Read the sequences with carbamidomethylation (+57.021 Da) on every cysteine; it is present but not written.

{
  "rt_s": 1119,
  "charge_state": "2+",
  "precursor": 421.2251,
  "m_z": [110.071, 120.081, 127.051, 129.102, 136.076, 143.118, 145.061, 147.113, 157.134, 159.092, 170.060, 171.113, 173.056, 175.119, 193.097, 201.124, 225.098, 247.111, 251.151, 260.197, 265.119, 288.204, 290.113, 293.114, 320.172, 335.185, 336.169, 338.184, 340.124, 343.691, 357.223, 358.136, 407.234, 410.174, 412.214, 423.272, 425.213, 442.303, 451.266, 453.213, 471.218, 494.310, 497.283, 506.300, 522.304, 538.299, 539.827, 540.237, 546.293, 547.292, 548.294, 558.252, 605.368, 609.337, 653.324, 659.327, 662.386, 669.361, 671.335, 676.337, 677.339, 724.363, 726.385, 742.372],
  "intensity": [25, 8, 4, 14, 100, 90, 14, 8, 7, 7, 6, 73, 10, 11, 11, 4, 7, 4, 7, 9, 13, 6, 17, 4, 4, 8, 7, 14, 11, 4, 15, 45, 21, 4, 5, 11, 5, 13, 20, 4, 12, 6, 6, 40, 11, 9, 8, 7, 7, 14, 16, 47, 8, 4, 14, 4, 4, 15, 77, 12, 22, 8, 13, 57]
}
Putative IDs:
* VALSLHSD 0.99
Elemental formula: C36H60N10O13
Theoretical neutral mass: 840.4341 Da
Error: +1.8 ppm
Matched intensity: 50%
Backbone bonds with an ion: 5 of 7
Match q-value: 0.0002
Identified fragments:
* 110.071 = Imm-H
* 143.118 = a2
* 171.113 = b2
* 201.124 = int(LS)
* 225.098 = int(HS)
* 251.151 = int(LH)
* 320.172 = int(SLH-H2O)
* 336.169 = y6²⁺
* 338.184 = int(SLH)
* 340.124 = y3-H2O
* 358.136 = y3
* 425.213 = int(SLHS)
* 451.266 = int(LSLH)
* 453.213 = y4-H2O
* 471.218 = y4
* 540.237 = y5-H2O
* 558.252 = y5
* 653.324 = y6-H2O
* 671.335 = y6
* 724.363 = y7-H2O
* 742.372 = y7

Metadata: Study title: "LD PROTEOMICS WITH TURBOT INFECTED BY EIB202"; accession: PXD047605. The analysed material came from Scophthalmus maximus. Sample details: material: liver lipid droplets; time: 48 hours post-injection; treatment: PBS injection (control). Protease: trypsin. The peptide ions were fragmented by HCD; the mass spectrometer was Q Exactive HF.